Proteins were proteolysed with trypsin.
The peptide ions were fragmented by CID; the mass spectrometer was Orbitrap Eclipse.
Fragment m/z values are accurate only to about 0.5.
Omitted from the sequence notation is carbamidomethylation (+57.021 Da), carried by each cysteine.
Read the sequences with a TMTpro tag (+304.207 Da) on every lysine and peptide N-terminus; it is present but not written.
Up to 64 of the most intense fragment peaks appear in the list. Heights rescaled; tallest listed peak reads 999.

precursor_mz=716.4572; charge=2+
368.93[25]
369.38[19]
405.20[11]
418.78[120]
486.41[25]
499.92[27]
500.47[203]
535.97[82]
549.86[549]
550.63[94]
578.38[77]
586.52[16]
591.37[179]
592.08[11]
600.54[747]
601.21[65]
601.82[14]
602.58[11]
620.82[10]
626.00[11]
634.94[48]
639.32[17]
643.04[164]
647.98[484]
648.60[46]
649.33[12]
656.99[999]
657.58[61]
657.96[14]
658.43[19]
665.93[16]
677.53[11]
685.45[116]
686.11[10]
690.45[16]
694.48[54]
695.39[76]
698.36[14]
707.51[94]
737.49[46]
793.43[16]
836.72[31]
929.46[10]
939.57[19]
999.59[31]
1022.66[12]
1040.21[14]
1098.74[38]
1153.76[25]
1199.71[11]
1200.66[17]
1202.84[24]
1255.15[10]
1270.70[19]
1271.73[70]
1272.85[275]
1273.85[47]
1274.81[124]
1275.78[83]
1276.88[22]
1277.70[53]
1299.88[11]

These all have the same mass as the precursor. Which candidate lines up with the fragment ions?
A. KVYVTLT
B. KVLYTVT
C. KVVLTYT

Option A, KVYVTLT.

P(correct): 98%
Peak assignments:
y6 695.39
b1 737.49
b2 836.72
b3 999.59
b4 1098.74
b4(2+) 549.86
b5(2+) 600.54
b6(2+) 656.99
y5-H2O 578.38
b5-H2O(2+) 591.37
b6-H2O(2+) 647.98
p-H2O(2+) 707.51